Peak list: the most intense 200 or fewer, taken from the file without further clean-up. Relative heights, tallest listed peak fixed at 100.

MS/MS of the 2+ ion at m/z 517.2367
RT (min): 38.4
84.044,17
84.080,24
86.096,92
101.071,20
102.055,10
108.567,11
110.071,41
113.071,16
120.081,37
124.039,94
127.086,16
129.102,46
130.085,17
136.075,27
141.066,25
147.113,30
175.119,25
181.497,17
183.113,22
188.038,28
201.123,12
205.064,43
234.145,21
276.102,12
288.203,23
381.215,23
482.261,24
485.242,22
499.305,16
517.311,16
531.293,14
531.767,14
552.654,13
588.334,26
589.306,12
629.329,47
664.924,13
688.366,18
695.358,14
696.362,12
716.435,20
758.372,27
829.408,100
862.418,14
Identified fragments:
y1 +K: 147.11
y2 +S: 234.15
y3 +F: 381.22
y4 +T: 482.26
y5 +F: 629.33
y6 +E: 758.37
y7 +A: 829.41
b2 +GM[+15.9949]: 205.06
b3 +A: 276.10
y1-H2O: 129.10
y1-NH3: 130.09
b2-CH4SO: 141.07
E-H2O immonium: 84.04
K-NH3 immonium: 84.08
E immonium: 102.06
F immonium: 120.08
Leading candidate: GM[+15.9949]AEFTFSK
Estimated probability: 99%
Next best: none found
Formula: C46H68N10O15S
Precursor mass error: +0.2 ppm
Intensity explained: 43%
Bond coverage: 7 of 8
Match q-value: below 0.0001
Species: Toxoplasma gondii
Precursor neutral mass: 1032.459 Da

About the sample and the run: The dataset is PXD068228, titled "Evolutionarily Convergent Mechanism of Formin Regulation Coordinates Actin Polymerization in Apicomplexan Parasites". Species: Toxoplasma gondii ME49. Experimental condition: strain: ME49; extract: in-gel tryptic digest. The digesting enzyme was trypsin. Instrument of acquisition: Orbitrap Eclipse.